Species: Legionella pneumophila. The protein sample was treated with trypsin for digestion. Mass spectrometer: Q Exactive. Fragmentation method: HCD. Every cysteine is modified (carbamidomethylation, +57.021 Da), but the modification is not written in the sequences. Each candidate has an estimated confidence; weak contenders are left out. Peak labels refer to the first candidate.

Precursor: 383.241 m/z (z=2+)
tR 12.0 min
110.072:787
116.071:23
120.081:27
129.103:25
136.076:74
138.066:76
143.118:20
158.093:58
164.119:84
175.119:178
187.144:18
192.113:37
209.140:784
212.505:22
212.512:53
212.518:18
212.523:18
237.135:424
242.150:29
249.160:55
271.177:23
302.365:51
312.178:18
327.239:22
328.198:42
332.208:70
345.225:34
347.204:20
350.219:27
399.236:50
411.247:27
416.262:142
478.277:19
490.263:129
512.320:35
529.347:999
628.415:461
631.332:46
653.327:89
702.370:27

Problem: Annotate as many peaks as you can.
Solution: 175.119 y1 +R, 345.225 y3 +GI, 416.262 y4 +A, 529.347 y5 +I, 628.415 y6 +V, 237.135 b2 +HV, 350.219 b3 +I, 478.277 b5 +AG, 158.093 y1-NH3, 271.177 y2-NH3, 328.198 y3-NH3, 399.236 y4-NH3, 512.320 y5-NH3, 332.208 b3-H2O, 209.140 a2, 242.150 int. IAG, 110.072 imm(H)

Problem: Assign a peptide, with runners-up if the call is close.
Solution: HVIAGIR (very high, 99%)

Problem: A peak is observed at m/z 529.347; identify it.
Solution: The ion observed at m/z 529.347 is y5. It represents the last 5 residues (IAGIR), charge 1+.

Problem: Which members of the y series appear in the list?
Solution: y1, y3, y4, y5 and y6.